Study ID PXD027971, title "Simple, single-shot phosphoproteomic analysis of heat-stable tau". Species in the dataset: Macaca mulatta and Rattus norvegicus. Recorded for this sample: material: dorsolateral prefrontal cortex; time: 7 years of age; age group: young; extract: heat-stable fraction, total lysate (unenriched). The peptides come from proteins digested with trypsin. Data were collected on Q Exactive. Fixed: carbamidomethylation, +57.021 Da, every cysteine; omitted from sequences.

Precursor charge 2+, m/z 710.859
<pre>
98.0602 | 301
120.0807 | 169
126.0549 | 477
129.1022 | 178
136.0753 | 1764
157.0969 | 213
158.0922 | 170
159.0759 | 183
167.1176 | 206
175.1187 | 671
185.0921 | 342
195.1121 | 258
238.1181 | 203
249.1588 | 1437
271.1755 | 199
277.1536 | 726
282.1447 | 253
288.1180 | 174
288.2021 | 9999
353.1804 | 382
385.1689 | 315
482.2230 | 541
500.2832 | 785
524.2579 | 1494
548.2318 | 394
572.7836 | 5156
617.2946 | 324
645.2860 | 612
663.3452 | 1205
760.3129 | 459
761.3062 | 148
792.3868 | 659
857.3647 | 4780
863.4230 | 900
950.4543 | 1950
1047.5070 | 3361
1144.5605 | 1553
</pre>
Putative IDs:
1. LYPPSAEYPDLR (prob. 99%)
Calculated monoisotopic mass: 1419.7034 Da; Bond coverage: 9 of 11; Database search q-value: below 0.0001; Measured neutral mass: 1419.703 Da
Ion assignments: 288.2021 [y(2)] | 572.7836 [y(10)^2] | 1047.5070 [y(9)] | 950.4543 [y(8)] | 136.0753 [imm Y] | 1144.5605 [y(10)] | 524.2579 [y(9)^2] | 249.1588 [a(2)] | 663.3452 [y(5)] | 863.4230 [y(7)] | 500.2832 [y(4)] | 277.1536 [b(2)] | 175.1187 [y(1)] | 792.3868 [y(6)] | 645.2860 [int PPSAEY] | 482.2230 [int PPSAE] | 548.2318 [int PSAEY] | 353.1804 [int PPSA] | 185.0921 [int PS] | 385.1689 [int PSAE] | 195.1121 [int PP] | 282.1447 [int PPS] | 157.0969 [int PS-CO] | 167.1176 [int PP-CO] | 271.1755 [y(2)-NH3] | 159.0759 [int SA] | 288.1180 [int SAE] | 158.0922 [y(1)-NH3]